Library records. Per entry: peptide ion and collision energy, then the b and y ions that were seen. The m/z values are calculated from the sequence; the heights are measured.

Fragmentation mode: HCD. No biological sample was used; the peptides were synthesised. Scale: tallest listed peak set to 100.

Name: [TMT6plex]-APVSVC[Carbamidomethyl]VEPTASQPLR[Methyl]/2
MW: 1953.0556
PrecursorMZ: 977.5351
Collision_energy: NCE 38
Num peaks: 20
189.135 45 y1
301.207 100 b1
302.219 22 y2
398.260 15 b2
399.271 16 y3
497.328 19 b3
584.361 29 b4
614.362 3 y5
683.429 15 b5
685.399 4 y6
843.460 14 b6
883.500 44 y8
942.528 12 b7
1012.542 16 y9
1071.571 23 b8
1111.611 10 y10
1271.641 17 y11
1370.710 5 y12
1457.742 10 y13
1653.863 26 y15

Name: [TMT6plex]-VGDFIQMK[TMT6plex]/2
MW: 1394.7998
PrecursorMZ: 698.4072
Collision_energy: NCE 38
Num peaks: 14
329.239 33 b1
376.276 36 y1
386.260 9 b2
501.287 100 b3
507.316 29 y2
635.375 37 y3
648.355 36 b4
748.459 15 y4
761.440 25 b5
889.498 27 b6
895.527 37 y5
1010.554 5 y6
1020.539 9 b7
1067.576 28 y7

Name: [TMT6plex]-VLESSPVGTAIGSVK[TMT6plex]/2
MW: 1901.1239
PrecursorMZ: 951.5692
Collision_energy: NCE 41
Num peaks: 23
329.239 100 b1
376.276 61 y1
442.323 47 b2
475.344 18 y2
562.376 15 y3
571.365 58 b3
619.398 39 y4
658.397 33 b4
732.482 14 y5
745.429 29 b5
803.519 10 y6
842.482 2 b6
904.567 4 y7
941.551 6 b7
961.588 11 y8
998.572 5 b8
1060.656 2 y9
1099.620 5 b9
1157.709 8 y10
1170.657 4 b10
1244.741 2 y11
1283.741 2 b11
1331.773 1 y12

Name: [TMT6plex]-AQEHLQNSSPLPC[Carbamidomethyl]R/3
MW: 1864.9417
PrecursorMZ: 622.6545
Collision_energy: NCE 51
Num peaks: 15
175.119 30 y1
301.207 45 b1
335.150 2 y2
348.187 25 b4 2+
429.266 76 b2
432.202 20 y3
468.759 2 b6 2+
545.286 4 y4
558.308 100 b3
642.339 12 y5
695.367 19 b4
729.371 3 y6
816.403 3 y7
930.446 3 y8
1058.505 2 y9

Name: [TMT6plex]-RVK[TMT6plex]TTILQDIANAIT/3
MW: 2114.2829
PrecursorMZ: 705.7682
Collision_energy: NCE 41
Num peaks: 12
120.066 2 y1
233.150 2 y2
522.850 3 b5 2+
579.392 8 b6 2+
635.934 8 b7 2+
699.964 8 b8 2+
757.477 100 b9 2+
814.019 15 b10 2+
849.538 14 b11 2+
906.559 16 b12 2+
942.078 2 b13 2+
1513.947 1 b9